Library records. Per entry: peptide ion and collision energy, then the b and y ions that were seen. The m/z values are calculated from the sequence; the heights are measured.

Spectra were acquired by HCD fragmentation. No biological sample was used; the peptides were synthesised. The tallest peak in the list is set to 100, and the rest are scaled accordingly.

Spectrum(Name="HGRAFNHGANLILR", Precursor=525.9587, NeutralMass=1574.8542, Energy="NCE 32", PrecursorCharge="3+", peaks=[
    (175.1190,33,"y1"),
    (195.0876,2,"b2"),
    (288.2030,5,"y2"),
    (342.1722,13,"b6 2+"),
    (401.2871,13,"y3"),
    (410.7017,31,"b7 2+"),
    (439.2124,46,"b8 2+"),
    (447.2694,30,"y8 2+"),
    (474.7310,19,"b9 2+"),
    (504.2909,2,"y9 2+"),
    (514.3712,9,"y4"),
    (531.7524,38,"b10 2+"),
    (569.2943,7,"b5"),
    (588.2945,26,"b11 2+"),
    (628.4141,32,"y5"),
    (644.8365,8,"b12 2+"),
    (683.3372,50,"b6"),
    (699.4512,34,"y6"),
    (719.9049,40,"y13 2+"),
    (756.4727,100,"y7"),
    (820.3961,3,"b7"),
    (893.5316,7,"y8")
])

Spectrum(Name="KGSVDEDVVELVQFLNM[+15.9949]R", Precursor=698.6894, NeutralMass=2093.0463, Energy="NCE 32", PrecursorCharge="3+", peaks=[
    (175.1190,6,"y1"),
    (275.1443,2,"y4 2+"),
    (322.1544,7,"y2"),
    (348.6785,3,"y5 2+"),
    (366.1639,1,"b7 2+"),
    (412.7078,4,"y6 2+"),
    (415.6982,4,"b8 2+"),
    (436.1973,40,"y3"),
    (462.2420,2,"y7 2+"),
    (465.2324,12,"b9 2+"),
    (487.2511,4,"b5"),
    (529.7537,21,"b10 2+"),
    (549.2814,36,"y4"),
    (586.2957,11,"b11 2+"),
    (616.2937,4,"b6"),
    (635.8299,3,"b12 2+"),
    (696.3497,61,"y5"),
    (731.3206,20,"b7"),
    (773.3934,4,"b14 2+"),
    (824.4083,71,"y6"),
    (830.3890,64,"b8"),
    (911.4562,3,"y15 2+"),
    (923.4767,23,"y7"),
    (929.4575,41,"b9"),
    (1036.5608,7,"y8"),
    (1058.5000,100,"b10"),
    (1165.6034,5,"y9"),
    (1171.5841,45,"b11"),
    (1270.6525,11,"b12"),
    (1398.7111,2,"b13")
])

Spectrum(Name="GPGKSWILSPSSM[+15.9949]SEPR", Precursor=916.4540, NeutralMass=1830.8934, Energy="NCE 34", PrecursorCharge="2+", peaks=[
    (155.0815,29,"b2"),
    (175.1190,17,"y1"),
    (212.1030,13,"b3"),
    (272.1717,100,"y2"),
    (340.1979,62,"b4"),
    (427.2299,39,"b5"),
    (488.2463,8,"y4"),
    (613.3093,17,"b6"),
    (726.3933,37,"b7"),
    (839.4774,20,"b8"),
    (887.9432,7,"y16 2+"),
    (906.3986,61,"y8"),
    (926.5094,18,"b9"),
    (993.4306,67,"y9"),
    (1106.5146,83,"y10"),
    (1219.5988,37,"y11"),
    (1405.6780,28,"y12"),
    (1492.7101,28,"y13")
])

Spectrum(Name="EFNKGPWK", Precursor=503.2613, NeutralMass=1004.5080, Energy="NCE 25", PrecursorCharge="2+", peaks=[
    (147.1128,65,"y1"),
    (277.1183,55,"b2"),
    (333.1921,15,"y2"),
    (430.2449,20,"y3"),
    (438.7400,45,"y7 2+"),
    (487.2664,100,"y4"),
    (615.3613,30,"y5"),
    (859.4097,30,"b7"),
    (876.4727,10,"y7")
])

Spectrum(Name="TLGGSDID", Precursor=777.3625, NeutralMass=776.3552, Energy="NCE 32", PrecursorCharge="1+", peaks=[
    (215.1390,27,"b2"),
    (247.1288,18,"y2"),
    (272.1605,7,"b3"),
    (329.1819,13,"b4"),
    (362.1558,4,"y3"),
    (416.2140,10,"b5"),
    (449.1878,7,"y4"),
    (506.2093,3,"y5"),
    (531.2409,100,"b6"),
    (563.2308,34,"y6"),
    (644.3250,48,"b7"),
    (676.3148,7,"y7")
])

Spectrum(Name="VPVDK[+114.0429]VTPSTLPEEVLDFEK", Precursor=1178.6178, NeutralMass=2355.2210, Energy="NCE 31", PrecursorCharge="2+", peaks=[
    (147.1128,6,"y1"),
    (197.1284,24,"b2"),
    (276.1554,11,"y2"),
    (296.1969,13,"b3"),
    (411.2238,19,"b4"),
    (423.2238,27,"y3"),
    (538.2507,25,"y4"),
    (651.3348,29,"y5"),
    (653.3617,80,"b5"),
    (750.4033,25,"y6"),
    (752.4301,58,"b6"),
    (803.9198,10,"b14 2+"),
    (853.4778,59,"b7"),
    (879.4458,15,"y7"),
    (1105.5411,88,"y9"),
    (1138.6102,8,"b10"),
    (1218.6252,18,"y10"),
    (1251.6943,25,"b11"),
    (1406.7050,15,"y12"),
    (1503.7577,100,"y13"),
    (1604.8054,54,"y14"),
    (1606.8323,9,"b14"),
    (1703.8738,15,"y15")
])